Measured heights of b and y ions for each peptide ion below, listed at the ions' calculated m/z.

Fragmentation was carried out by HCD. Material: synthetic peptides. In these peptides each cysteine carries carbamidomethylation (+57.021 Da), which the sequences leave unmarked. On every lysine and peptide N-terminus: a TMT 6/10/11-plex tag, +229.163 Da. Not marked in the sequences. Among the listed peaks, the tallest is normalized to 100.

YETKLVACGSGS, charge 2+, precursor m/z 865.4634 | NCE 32
307.125 4 = y4 | 393.234 15 = b1 | 467.155 11 = y5
522.276 22 = b2 | 538.193 7 = y6 | 596.871 100 = b6++
623.324 9 = b3 | 632.389 73 = b7++ | 712.405 59 = b8++
740.915 57 = b9++ | 784.431 64 = b10++ | 812.942 41 = b11++
980.582 18 = b4 | 1093.666 24 = b5 | 1107.603 15 = y9
1192.734 30 = b6 | 1208.651 17 = y10 | 1263.771 20 = b7
1337.693 20 = y11

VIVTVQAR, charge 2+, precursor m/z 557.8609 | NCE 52
175.119 88 = y1 | 246.156 13 = y2 | 329.239 100 = b1
374.215 9 = y3 | 442.323 96 = b2 | 473.283 7 = y4
541.391 54 = b3 | 574.331 6 = y5 | 642.439 25 = b4
673.399 5 = y6 | 786.483 4 = y7

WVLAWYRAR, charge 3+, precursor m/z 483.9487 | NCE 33
175.119 42 = y1 | 201.632 2 = y3++ | 246.156 13 = y2
283.164 7 = y4++ | 376.204 12 = y5++ | 402.257 6 = y3
411.722 10 = y6++ | 416.250 24 = b1 | 468.264 11 = y7++
515.318 100 = b2 | 517.798 34 = y8++ | 565.320 13 = y4
602.845 34 = b7++ | 628.402 58 = b3 | 638.364 15 = b8++
699.439 65 = b4 | 751.400 7 = y5 | 822.437 8 = y6
885.518 6 = b5 | 935.521 5 = y7 | 1034.589 2 = y8

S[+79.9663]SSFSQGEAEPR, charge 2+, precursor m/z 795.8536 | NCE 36
175.119 19 = y1 | 272.172 100 = y2 | 397.169 5 = b1
401.214 2 = y3 | 472.251 13 = y4 | 601.294 2 = y5
658.315 5 = y6 | 718.301 2 = b4 | 786.374 3 = y7
873.406 5 = y8 | 1020.474 4 = y9 | 1107.506 3 = y10
1119.456 1 = b8 | 1194.539 5 = y11

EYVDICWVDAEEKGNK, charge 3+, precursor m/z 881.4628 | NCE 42
359.213 73 = b1 | 376.276 26 = y1 | 452.803 6 = y4++
490.319 7 = y2 | 517.324 6 = y5++ | 522.276 46 = b2
547.340 23 = y3 | 581.845 2 = y6++ | 617.364 17 = y7++
621.345 18 = b3 | 674.877 3 = y8++ | 724.411 2 = y9++
736.371 100 = b4 | 817.451 1 = y10++ | 849.456 21 = b5
897.466 2 = y11++ | 904.598 5 = y4 | 1009.486 14 = b6
1033.641 3 = y5 | 1162.683 2 = y6 | 1195.566 3 = b7
1233.720 4 = y7 | 1348.747 3 = y8 | 1409.661 1 = b9
1447.816 1 = y9

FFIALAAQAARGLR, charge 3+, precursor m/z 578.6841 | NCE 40
175.119 51 = y1 | 288.203 2 = y2 | 322.204 3 = y6++
345.224 15 = y3 | 377.239 29 = b1 | 386.233 3 = y7++
421.751 3 = y8++ | 457.270 5 = y9++ | 501.326 2 = y4
513.812 6 = y10++ | 524.307 53 = b2 | 549.331 11 = y11++
572.363 2 = y5 | 605.873 10 = y12++ | 637.391 55 = b3
643.400 5 = y6 | 679.407 18 = y13++ | 695.414 6 = b11++
708.428 100 = b4 | 723.925 6 = b12++ | 771.458 4 = y7
780.467 7 = b13++ | 821.512 29 = b5 | 842.495 9 = y8
892.549 14 = b6 | 913.533 9 = y9 | 963.586 6 = b7
1026.617 6 = y10 | 1097.654 11 = y11 | 1210.738 3 = y12

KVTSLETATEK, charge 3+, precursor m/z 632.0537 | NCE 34
294.218 10 = b1++ | 303.687 4 = y3++ | 343.752 14 = b2++
376.276 37 = y1 | 389.729 1 = y5++ | 394.276 24 = b3++
437.792 36 = b4++ | 494.334 35 = b5++ | 505.318 27 = y2
558.855 100 = b6++ | 606.366 50 = y3 | 609.379 64 = b7++
644.897 38 = b8++ | 677.403 30 = y4 | 695.421 12 = b9++
759.943 7 = b10++ | 778.451 25 = y5 | 787.544 1 = b3
874.576 2 = b4 | 907.493 12 = y6 | 987.660 2 = b5
1020.577 3 = y7 | 1107.609 4 = y8 | 1116.703 3 = b6
1208.657 3 = y9 | 1217.751 1 = b7 | 1307.726 1 = y10

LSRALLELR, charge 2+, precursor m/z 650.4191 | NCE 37
175.119 63 = y1 | 288.203 100 = y2 | 343.254 9 = b1
385.758 2 = b5++ | 417.246 2 = y3 | 430.286 3 = b2
442.300 3 = b6++ | 479.296 3 = y8++ | 506.821 21 = b7++
530.330 3 = y4 | 563.363 10 = b8++ | 586.387 8 = b3
643.414 5 = y5 | 657.424 2 = b4 | 714.451 12 = y6
770.509 4 = b5 | 883.593 8 = b6 | 957.584 3 = y8
1012.635 79 = b7 | 1125.719 27 = b8

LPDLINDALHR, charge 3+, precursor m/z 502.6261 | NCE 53
156.593 1 = y2++ | 175.119 35 = y1 | 312.178 11 = y2
343.254 76 = b1 | 425.262 6 = y3 | 440.307 4 = b2
496.299 13 = y4 | 555.334 100 = b3 | 611.326 2 = y5
668.418 7 = b4 | 725.369 4 = y6

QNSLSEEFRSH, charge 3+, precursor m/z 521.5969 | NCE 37
120.081 4 = imm(F) | 156.077 20 = y1 | 243.109 9 = y2
273.643 4 = y4++ | 338.164 4 = y5++ | 358.229 32 = b1
399.210 8 = y3 | 402.685 2 = y6++ | 446.201 6 = y7++
472.272 70 = b2 | 546.278 31 = y4 | 559.304 100 = b3
660.841 2 = b9++ | 672.388 16 = b4 | 675.321 26 = y5
759.420 8 = b5 | 804.363 17 = y6 | 888.462 2 = b6
891.396 37 = y7 | 1004.480 1 = y8 | 1017.505 2 = b7

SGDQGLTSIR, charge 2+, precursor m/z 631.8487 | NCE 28
175.119 35 = y1 | 288.203 3 = y2 | 317.202 9 = b1
374.224 2 = b2 | 375.235 3 = y3 | 445.241 2 = y8++
476.283 4 = y4 | 489.251 100 = b3 | 646.388 5 = y6
674.331 9 = b5 | 774.447 74 = y7 | 787.415 10 = b6
888.462 7 = b7 | 889.474 4 = y8 | 946.495 5 = y9
975.494 9 = b8 | 1088.578 10 = b9

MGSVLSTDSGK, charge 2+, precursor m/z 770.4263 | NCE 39
361.211 42 = b1 | 376.276 21 = y1 | 418.232 24 = b2
433.297 23 = y2 | 505.264 71 = b3 | 520.329 100 = y3
604.333 62 = b4 | 635.356 20 = y4 | 717.417 41 = b5
736.404 23 = y5 | 804.449 21 = b6 | 823.436 46 = y6
905.496 4 = b7 | 936.520 30 = y7 | 1020.523 37 = b8
1035.588 7 = y8 | 1107.555 5 = b9 | 1122.620 6 = y9
1164.577 4 = b10 | 1179.642 22 = y10

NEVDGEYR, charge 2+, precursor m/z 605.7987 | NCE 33
175.119 33 = y1 | 338.182 100 = y2 | 344.213 10 = b1
473.256 19 = b2 | 524.246 90 = y4 | 572.324 17 = b3
639.273 3 = y5 | 687.351 86 = b4 | 738.342 14 = y6
744.373 21 = b5 | 867.384 5 = y7 | 873.415 78 = b6
1036.479 11 = b7

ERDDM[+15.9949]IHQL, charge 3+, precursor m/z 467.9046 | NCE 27
132.102 4 = y1 | 260.160 12 = y2 | 315.674 10 = b3++
373.188 20 = b4++ | 397.219 4 = y3 | 446.705 4 = b5++
503.247 10 = b6++ | 571.777 100 = b7++ | 635.806 10 = b8++
657.339 2 = y5 | 1005.487 2 = b6